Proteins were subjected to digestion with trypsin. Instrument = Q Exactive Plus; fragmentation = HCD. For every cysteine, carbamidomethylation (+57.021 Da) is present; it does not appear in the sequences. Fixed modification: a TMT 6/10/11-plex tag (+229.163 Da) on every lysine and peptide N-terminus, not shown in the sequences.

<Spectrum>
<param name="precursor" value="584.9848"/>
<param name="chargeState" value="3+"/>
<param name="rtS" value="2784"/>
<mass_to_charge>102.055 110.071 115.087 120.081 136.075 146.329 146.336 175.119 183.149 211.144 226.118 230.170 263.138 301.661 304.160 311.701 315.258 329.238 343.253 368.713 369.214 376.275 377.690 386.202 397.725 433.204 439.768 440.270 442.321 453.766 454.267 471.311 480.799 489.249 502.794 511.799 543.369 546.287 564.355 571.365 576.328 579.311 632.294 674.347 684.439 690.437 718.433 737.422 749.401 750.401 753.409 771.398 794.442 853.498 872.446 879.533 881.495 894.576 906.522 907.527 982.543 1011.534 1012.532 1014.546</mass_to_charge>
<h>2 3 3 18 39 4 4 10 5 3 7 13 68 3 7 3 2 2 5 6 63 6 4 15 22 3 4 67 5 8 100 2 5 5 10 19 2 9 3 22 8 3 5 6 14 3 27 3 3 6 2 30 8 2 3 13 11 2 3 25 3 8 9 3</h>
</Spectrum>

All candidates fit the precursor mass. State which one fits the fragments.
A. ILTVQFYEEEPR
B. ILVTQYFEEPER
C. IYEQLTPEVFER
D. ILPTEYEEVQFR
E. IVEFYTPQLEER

E = IVEFYTPQLEER. Counting the matched b and y ions gives 2 for A, 3 for B, 4 for C, 2 for D and 14 for E.

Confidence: almost certain, 99%
Peak annotations: imm(Y) at 136.075; y6 at 771.398; b4 at 718.433; b3 at 571.365; imm(F) at 120.081; y6(2+) at 386.202; intact tag at 230.170; b5 at 881.495; y1 at 175.119; y4 at 546.287; y2 at 304.160; y5 at 674.347; b2 at 442.321; b1 at 343.253; y6-NH3(2+) at 377.690; y7 at 872.446; y3 at 433.204; b6 at 982.543; a4 at 690.437; p-NH3(3+) at 579.311; imm(E) at 102.055; a1 at 315.258; a5 at 853.498; a3 at 543.369